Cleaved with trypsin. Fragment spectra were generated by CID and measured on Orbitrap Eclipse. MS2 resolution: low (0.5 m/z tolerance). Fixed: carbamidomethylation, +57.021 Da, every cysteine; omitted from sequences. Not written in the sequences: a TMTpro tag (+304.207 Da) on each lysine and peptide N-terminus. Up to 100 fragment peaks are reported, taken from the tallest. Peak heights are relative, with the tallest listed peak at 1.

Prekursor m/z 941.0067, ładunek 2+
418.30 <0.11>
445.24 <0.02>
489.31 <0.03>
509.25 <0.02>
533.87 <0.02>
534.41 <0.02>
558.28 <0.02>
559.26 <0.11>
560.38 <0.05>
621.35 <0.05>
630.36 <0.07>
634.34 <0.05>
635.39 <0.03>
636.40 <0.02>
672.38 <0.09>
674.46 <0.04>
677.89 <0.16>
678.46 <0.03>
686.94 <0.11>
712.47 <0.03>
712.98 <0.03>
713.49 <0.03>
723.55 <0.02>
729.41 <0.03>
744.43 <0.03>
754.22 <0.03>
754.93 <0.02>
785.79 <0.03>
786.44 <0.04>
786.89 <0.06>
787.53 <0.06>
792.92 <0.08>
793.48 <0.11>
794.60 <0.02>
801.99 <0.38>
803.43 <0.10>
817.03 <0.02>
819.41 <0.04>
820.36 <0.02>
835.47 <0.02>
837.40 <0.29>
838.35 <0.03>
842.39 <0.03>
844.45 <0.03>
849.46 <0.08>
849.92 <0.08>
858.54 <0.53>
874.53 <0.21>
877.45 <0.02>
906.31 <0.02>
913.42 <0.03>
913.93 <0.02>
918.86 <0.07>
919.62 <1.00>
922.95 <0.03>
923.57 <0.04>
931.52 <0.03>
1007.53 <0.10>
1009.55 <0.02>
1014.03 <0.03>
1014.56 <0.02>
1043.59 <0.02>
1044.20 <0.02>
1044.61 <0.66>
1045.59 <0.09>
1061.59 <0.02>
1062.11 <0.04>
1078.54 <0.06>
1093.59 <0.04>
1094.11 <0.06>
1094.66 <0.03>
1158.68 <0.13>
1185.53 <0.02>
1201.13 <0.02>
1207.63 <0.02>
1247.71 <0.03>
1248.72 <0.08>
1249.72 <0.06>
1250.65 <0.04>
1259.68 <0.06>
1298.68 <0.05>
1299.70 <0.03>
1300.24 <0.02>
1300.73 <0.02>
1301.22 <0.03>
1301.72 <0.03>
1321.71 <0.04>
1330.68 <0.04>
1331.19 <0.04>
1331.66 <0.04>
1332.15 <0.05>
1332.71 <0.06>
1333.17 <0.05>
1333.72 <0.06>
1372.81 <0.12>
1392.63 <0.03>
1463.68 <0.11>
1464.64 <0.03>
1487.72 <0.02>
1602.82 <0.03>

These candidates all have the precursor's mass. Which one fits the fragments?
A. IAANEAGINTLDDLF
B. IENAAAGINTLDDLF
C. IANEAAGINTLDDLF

IAANEAGINTLDDLF, candidate A.

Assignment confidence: high, 90%
Fragment ions: 418.30 b1; 489.31 b2; 509.25 y4; 674.46 b4; 786.44 b5-NH3; 803.43 b5; 819.41 y7-H2O; 837.40 y7; 838.35 y7 13C; 874.53 b6; 913.42 b7-H2O; 931.52 b7; 1007.53 y9; 1044.61 b8; 1045.59 b8 13C; 1061.59 y10-NH3; 1078.54 y10; 1158.68 b9; 1207.63 y11; 1259.68 b10; 1321.71 y12; 1372.81 b11; 1392.63 y13; 1463.68 y14; 1464.64 y14 13C; 1487.72 b12; 1602.82 b13